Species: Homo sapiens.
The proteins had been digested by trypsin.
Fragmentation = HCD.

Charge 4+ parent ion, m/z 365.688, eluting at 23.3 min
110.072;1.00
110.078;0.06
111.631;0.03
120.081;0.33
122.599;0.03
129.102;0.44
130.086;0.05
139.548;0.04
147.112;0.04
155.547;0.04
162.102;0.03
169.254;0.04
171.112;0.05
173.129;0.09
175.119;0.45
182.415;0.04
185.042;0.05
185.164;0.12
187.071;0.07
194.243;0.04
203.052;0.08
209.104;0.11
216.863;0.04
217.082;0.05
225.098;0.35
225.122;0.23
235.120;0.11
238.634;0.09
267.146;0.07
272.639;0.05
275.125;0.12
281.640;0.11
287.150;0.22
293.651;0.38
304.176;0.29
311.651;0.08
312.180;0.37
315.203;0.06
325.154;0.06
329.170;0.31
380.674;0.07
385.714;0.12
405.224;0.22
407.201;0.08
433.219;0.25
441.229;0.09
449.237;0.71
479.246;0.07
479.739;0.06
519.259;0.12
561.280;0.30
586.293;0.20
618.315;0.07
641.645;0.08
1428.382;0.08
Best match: FREAGELAHHHR
Reliability: 99%
Also possible: none
Backbone bonds with an ion: 9 of 11
Source protein: Zinc finger protein 524 (ZNF524, Q96C55)
Location: 179-190
Organism: Homo sapiens
Neutral mass: 1458.723 Da
Residues the ladder does not order: F1-R2, A4-G5
Explained peaks: 175.119 y1+; 312.180 y2+; 449.237 y3+; 225.122 y3++; 586.293 y4+; 293.651 y4++; 329.170 y5++; 385.714 y6++; 304.176 b2+; 433.219 b3+; 561.280 b5+; 441.229 y7-H2O++; 287.150 b2-NH3+; 405.224 a3+; 187.071 int GE; 209.104 int AH; 275.125 int HH; 110.072 imm(H); 120.081 imm(F)